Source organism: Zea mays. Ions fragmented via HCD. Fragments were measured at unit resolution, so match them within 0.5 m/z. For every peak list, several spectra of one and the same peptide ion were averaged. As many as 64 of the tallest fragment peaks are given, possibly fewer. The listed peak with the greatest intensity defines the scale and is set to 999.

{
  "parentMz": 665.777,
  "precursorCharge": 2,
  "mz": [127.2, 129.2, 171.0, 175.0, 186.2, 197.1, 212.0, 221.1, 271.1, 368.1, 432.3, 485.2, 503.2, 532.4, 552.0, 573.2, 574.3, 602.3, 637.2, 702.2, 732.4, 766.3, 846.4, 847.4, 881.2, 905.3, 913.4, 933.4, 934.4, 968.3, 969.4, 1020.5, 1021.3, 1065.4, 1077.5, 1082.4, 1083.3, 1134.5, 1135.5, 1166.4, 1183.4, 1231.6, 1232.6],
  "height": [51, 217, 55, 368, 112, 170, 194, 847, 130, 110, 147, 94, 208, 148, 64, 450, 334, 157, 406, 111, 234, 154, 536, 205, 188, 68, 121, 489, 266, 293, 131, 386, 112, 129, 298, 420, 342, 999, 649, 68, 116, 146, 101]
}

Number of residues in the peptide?
Number of residues: 11.

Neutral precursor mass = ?
1329.539 Da, obtained as 2 × (m/z − 1.00728).

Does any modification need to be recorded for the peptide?
Yes, list oxidation on M7.

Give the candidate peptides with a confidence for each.
FTNSDEM[Oxidation]VDEK, very high

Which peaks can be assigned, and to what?
m/z 637.2: y5
m/z 766.3: y6
m/z 881.2: y7
m/z 968.3: y8
m/z 485.2: y8²⁺
m/z 1082.4: y9
m/z 1183.4: y10
m/z 1065.4: y9-NH3
m/z 221.1: a2
m/z 432.3: y7-H2O²⁺ or b4-H2O
m/z 969.4: y8 13C
m/z 1083.3: y9 13C

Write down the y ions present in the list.
y5, y6, y7, y8, y9 and y10.